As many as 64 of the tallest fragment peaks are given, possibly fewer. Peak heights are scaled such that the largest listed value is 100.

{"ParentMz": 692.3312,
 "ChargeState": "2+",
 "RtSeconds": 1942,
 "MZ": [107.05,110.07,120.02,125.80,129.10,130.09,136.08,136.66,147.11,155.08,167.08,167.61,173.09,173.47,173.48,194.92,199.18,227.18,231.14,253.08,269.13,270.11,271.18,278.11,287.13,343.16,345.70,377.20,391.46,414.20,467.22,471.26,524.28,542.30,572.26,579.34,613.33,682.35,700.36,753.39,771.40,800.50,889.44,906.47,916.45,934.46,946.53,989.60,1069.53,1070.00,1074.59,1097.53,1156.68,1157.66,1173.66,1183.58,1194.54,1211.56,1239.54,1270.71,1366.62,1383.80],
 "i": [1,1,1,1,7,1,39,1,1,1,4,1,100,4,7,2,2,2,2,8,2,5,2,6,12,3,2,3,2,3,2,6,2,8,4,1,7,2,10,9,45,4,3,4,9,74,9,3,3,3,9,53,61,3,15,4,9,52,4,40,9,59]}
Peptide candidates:
1. KAAEAAASAYYNPG (high)
Precursor error: +0.9 ppm
Protein: WW domain-binding protein 2 (WBP2, Q969T9)
Residues: 222-235
Taxon: Homo sapiens
Measured neutral mass: 1382.648 Da
Fragment assignments:
173.09: y2
934.46: b10
1097.53: b11
1211.56: b12
771.40: b9
136.08: Y immonium
287.13: y3
700.36: b8
1194.54: b12-NH3
916.45: b10-H2O
753.39: b9-H2O
542.30: b6
613.33: b7
471.26: b5
278.11: internal YN
270.11: y3-NH3
1183.58: a12
906.47: a10
1069.53: a11
343.16: internal AAEA
377.20: b9-H2O 2+
682.35: b8-H2O
271.18: b3
269.13: y3-H2O
524.28: b6-H2O
155.08: y2-H2O

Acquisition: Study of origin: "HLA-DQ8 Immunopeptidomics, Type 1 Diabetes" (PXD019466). Sample source (organism): Homo sapiens. Recorded for this sample: material: B lymphoblastoid cells (EBV-transformed), HLA-DQ8 immunopurified peptides; extract: anti-HLA-DQ immunoaffinity, acid elution. Take into account that no protease digestion was applied to these peptides. Analysis was carried out on Orbitrap Fusion.